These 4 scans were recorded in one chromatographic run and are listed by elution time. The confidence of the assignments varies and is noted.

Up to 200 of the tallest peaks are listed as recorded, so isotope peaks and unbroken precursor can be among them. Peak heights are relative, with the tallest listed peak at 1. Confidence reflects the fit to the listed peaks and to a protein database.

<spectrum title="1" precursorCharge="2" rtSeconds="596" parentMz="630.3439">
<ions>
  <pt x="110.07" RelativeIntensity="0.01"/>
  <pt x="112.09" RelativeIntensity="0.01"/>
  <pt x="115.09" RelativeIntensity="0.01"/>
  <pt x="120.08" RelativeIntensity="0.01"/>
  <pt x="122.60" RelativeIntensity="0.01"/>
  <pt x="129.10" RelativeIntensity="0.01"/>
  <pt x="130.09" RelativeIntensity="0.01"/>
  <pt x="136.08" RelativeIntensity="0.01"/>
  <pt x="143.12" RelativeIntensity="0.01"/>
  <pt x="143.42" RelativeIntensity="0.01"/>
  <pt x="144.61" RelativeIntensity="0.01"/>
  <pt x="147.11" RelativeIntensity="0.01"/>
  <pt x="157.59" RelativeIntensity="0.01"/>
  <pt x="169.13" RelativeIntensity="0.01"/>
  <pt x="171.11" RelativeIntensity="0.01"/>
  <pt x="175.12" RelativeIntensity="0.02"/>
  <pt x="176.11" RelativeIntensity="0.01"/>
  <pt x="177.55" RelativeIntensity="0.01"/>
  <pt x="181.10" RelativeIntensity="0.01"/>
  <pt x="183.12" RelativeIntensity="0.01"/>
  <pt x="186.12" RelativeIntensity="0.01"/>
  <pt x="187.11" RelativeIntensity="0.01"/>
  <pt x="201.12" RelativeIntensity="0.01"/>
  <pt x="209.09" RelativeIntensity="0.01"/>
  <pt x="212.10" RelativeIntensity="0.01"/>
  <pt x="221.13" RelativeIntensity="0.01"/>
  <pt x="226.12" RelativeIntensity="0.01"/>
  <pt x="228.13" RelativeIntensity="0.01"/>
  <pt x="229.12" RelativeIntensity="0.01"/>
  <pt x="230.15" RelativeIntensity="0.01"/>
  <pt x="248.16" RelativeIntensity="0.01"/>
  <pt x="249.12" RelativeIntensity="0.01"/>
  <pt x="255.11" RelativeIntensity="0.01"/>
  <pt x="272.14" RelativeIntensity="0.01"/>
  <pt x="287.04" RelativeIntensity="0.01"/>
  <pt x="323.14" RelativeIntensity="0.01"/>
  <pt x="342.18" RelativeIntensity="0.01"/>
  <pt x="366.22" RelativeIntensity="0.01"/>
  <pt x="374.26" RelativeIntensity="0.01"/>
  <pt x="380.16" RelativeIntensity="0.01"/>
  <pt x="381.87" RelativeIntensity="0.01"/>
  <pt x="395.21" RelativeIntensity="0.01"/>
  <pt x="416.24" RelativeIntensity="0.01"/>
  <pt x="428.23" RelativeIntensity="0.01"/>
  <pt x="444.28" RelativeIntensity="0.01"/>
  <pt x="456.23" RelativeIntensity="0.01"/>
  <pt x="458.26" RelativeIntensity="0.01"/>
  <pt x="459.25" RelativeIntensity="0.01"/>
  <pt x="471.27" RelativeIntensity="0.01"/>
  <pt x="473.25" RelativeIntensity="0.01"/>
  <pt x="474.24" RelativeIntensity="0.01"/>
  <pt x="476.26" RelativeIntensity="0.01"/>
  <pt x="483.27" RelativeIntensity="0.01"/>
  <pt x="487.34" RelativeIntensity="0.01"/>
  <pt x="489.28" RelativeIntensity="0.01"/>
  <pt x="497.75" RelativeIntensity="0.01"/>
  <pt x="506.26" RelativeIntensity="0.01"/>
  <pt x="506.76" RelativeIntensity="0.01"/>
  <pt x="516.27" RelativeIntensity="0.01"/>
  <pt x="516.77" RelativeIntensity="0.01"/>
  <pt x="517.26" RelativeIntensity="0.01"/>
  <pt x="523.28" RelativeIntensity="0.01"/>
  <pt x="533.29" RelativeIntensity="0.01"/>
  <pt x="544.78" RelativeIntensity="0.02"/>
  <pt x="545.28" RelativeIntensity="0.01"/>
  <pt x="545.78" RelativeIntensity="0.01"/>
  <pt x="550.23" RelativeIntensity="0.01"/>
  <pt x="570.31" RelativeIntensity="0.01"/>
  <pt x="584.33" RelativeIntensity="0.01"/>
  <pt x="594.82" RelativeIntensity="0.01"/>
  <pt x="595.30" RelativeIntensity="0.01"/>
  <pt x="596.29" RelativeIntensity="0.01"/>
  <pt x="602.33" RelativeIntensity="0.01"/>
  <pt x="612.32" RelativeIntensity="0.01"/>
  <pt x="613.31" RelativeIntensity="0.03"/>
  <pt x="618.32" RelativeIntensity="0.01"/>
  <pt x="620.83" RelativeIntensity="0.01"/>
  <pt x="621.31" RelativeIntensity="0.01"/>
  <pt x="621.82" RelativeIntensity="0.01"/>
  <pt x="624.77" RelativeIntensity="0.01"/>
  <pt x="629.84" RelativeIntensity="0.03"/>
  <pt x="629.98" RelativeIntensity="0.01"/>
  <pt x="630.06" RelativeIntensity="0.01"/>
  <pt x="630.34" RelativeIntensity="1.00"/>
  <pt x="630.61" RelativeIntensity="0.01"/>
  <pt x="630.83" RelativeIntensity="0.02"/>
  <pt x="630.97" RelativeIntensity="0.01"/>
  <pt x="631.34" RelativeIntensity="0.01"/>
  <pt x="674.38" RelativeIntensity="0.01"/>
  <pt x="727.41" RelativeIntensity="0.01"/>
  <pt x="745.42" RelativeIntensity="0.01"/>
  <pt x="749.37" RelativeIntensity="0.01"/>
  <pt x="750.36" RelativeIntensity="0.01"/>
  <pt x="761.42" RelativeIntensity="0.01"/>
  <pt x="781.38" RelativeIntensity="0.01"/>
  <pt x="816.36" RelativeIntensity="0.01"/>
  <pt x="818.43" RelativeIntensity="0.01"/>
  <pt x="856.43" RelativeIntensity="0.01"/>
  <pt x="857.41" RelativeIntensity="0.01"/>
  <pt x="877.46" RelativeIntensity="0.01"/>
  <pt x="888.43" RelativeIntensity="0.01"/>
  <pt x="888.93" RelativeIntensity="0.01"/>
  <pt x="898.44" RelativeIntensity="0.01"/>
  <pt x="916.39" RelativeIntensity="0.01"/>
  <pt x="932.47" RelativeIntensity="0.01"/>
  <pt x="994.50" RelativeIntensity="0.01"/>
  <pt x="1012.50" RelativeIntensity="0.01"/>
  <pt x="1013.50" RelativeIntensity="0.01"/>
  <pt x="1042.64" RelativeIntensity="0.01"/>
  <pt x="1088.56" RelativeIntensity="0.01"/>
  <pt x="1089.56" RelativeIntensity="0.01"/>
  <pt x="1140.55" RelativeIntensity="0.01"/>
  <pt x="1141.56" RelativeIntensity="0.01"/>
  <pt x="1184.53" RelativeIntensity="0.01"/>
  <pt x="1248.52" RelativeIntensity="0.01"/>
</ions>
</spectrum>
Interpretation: not identified

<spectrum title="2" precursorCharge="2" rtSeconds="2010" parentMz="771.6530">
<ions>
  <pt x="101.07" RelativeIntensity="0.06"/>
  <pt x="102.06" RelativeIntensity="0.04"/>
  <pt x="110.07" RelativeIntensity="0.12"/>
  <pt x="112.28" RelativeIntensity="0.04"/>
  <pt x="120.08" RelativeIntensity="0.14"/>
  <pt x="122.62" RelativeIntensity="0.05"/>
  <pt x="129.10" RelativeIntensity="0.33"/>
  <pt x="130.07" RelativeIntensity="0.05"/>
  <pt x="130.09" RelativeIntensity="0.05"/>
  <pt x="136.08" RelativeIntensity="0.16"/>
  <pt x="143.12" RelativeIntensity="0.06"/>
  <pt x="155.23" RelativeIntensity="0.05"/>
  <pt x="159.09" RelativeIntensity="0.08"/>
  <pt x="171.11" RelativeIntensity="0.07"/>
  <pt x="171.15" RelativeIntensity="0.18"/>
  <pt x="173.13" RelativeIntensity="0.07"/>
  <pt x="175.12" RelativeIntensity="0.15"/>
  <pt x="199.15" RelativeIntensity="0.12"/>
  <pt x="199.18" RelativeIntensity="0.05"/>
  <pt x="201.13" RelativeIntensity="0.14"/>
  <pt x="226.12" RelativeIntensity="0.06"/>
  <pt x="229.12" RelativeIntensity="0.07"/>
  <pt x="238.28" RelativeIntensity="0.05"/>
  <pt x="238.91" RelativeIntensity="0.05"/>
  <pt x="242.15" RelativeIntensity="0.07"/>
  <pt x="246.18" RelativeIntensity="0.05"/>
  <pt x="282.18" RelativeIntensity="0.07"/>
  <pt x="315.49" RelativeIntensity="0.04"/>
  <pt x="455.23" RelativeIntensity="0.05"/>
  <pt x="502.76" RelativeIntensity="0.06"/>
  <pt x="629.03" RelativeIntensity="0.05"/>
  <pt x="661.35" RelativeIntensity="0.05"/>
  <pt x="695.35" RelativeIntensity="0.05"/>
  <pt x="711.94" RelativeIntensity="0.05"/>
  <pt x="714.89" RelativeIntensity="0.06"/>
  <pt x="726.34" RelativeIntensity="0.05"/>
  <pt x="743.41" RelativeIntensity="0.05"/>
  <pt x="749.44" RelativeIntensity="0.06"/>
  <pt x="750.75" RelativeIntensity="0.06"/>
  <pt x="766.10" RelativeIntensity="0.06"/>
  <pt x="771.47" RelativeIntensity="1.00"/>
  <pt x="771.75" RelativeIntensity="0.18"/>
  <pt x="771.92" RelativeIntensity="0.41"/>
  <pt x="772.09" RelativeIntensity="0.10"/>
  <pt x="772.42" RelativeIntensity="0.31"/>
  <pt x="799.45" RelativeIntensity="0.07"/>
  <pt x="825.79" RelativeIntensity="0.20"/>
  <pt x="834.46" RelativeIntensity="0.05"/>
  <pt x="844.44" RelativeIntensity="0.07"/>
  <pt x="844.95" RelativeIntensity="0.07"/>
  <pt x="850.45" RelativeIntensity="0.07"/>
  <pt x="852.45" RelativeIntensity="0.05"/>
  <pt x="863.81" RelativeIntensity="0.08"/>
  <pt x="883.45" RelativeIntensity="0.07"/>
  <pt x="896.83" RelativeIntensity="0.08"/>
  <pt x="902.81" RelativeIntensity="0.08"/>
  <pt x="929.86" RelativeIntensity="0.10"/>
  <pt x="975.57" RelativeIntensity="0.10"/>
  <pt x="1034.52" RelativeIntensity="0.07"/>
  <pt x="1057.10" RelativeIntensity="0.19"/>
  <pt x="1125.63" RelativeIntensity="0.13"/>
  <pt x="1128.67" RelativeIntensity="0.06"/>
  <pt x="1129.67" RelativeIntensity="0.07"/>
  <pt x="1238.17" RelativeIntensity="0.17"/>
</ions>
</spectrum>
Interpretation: no confident match

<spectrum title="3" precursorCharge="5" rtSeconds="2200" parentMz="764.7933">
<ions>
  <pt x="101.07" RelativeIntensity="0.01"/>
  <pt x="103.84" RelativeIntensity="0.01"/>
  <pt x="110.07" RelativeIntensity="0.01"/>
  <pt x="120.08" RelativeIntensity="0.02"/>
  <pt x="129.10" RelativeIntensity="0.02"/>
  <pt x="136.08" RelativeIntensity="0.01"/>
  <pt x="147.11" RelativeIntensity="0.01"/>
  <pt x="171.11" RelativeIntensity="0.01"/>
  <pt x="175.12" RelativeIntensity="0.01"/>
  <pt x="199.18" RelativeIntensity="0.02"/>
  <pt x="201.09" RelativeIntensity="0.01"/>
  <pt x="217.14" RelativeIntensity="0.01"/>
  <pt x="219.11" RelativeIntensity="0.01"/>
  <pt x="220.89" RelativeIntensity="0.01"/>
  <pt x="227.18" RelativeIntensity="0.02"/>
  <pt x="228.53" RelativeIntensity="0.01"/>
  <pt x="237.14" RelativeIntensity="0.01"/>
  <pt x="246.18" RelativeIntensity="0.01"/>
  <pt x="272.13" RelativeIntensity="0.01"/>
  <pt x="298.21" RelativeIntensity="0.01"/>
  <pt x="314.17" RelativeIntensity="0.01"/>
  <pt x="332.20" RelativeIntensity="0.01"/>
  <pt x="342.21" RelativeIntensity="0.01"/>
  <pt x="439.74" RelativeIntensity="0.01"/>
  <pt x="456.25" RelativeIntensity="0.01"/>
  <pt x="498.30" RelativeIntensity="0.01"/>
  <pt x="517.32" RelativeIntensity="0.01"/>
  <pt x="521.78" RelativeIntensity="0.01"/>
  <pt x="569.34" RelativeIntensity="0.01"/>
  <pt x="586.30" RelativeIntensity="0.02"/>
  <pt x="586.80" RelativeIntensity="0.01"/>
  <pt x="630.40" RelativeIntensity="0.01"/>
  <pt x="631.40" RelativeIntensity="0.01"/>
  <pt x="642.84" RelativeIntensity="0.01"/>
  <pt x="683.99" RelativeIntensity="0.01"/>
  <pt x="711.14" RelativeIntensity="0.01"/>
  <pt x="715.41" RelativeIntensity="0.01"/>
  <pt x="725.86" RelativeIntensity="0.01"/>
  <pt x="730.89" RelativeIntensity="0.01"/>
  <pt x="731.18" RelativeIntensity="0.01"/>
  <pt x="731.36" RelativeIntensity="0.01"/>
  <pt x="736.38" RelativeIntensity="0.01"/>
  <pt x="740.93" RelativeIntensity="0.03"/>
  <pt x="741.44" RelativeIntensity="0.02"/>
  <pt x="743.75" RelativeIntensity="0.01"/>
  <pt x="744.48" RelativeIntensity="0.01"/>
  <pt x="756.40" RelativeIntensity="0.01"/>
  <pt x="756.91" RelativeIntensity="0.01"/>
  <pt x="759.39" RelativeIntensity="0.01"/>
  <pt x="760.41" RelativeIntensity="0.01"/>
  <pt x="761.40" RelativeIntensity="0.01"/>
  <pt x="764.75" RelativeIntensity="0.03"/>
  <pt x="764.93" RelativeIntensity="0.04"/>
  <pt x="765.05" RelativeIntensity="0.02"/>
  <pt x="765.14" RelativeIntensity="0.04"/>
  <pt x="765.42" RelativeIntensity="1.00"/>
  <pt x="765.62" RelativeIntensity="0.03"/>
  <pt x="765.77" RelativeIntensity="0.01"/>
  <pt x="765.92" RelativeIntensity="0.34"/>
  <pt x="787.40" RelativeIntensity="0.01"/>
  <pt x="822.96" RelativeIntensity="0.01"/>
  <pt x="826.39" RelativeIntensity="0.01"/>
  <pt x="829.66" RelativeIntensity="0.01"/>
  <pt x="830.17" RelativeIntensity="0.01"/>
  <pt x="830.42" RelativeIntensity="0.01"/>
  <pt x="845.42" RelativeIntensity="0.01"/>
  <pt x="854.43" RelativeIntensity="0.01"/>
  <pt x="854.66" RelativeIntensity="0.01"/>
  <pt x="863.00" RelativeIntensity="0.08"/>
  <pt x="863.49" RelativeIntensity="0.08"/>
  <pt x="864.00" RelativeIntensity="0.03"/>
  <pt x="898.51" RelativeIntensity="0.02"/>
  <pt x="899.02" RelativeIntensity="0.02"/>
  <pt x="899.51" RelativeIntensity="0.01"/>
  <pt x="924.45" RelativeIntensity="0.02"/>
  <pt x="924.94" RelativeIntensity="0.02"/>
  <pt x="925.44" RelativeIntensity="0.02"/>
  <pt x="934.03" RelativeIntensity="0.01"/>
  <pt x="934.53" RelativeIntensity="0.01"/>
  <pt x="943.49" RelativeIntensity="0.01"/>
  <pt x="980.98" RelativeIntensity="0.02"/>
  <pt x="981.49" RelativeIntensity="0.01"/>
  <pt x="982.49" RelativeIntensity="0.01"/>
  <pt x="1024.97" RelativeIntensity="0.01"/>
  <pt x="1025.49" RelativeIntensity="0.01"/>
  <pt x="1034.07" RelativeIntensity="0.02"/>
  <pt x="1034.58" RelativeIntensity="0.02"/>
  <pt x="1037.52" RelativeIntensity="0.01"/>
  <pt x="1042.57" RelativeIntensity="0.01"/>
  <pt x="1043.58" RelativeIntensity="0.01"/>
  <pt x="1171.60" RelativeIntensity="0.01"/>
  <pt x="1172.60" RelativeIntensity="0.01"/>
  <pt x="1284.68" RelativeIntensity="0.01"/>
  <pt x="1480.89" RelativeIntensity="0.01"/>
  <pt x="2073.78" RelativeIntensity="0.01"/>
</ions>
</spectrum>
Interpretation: no confident match

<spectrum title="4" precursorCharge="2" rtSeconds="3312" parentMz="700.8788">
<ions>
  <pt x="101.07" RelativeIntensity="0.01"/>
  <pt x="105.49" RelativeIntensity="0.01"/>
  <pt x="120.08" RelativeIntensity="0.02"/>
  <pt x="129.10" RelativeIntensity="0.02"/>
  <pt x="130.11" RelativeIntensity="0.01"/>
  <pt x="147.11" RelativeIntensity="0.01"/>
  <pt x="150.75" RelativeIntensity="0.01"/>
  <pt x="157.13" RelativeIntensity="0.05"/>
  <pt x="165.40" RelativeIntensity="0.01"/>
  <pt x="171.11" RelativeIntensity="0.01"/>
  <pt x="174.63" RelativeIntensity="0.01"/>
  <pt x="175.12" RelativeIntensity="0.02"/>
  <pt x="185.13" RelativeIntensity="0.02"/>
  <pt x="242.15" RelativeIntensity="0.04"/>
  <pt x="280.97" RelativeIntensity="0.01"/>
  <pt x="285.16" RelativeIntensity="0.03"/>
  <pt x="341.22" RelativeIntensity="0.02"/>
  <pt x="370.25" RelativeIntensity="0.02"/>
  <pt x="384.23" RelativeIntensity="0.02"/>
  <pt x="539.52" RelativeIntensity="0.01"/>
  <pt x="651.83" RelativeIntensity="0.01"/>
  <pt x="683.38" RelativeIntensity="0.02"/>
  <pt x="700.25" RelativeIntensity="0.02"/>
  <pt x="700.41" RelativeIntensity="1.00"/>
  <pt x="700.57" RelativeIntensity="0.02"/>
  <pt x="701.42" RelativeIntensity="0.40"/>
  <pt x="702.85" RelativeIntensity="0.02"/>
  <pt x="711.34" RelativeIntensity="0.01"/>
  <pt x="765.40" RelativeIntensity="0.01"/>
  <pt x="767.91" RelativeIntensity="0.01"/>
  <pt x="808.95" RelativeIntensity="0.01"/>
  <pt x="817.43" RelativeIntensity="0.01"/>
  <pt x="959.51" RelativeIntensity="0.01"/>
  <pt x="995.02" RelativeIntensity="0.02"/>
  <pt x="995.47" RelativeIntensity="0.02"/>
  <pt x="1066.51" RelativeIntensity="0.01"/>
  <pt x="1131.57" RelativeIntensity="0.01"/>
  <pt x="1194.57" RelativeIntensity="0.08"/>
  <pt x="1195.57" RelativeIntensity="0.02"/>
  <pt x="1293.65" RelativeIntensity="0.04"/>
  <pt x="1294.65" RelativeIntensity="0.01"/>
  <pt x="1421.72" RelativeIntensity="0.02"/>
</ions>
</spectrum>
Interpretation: unknown

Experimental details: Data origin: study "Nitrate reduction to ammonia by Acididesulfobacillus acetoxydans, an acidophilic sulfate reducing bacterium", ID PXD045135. The material is from Acididesulfobacillus acetoxydans. Peptides were produced with trypsin as the protease. Spectra from Orbitrap Exploris 480, fragmentation method HCD.